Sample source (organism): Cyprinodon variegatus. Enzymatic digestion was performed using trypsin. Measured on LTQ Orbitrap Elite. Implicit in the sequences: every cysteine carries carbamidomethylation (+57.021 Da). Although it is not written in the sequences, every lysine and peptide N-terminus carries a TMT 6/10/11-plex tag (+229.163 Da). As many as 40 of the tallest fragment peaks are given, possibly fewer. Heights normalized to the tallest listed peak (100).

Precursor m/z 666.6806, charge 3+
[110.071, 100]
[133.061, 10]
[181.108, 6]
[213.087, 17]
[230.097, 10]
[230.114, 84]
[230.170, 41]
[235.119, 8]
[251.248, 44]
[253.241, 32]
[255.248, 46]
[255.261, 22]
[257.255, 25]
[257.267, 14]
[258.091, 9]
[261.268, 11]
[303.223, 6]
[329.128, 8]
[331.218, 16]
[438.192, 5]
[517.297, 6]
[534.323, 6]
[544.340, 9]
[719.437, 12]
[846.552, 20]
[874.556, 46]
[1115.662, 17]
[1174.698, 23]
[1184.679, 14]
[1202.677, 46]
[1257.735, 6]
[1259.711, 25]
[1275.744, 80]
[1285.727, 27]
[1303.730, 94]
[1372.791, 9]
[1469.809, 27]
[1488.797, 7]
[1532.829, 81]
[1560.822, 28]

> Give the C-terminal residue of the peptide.
N = asparagine.

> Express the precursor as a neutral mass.
From (m/z − 1.00728) × 3 we get 1997.020 Da.

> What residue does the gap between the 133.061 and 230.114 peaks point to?
Gap of 97.053 observed, consistent with residue mass 97.053 for proline (P).

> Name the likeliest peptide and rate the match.
TWKPGSSTPCAHPN, 99%

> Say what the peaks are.
110.071 H immonium; 133.061 y1; 213.087 y2-NH3; 230.097 PC-CO internal; 230.114 y2; 230.170 whole tag; 235.119 HP internal; 258.091 PC internal; 303.223 a1; 329.128 PCA internal; 331.218 b1; 517.297 b2; 846.552 a3; 874.556 b3; 1115.662 b6; 1184.679 b7-H2O; 1275.744 a8; 1285.727 b8-H2O; 1303.730 b8; 1532.829 a10; 1560.822 b10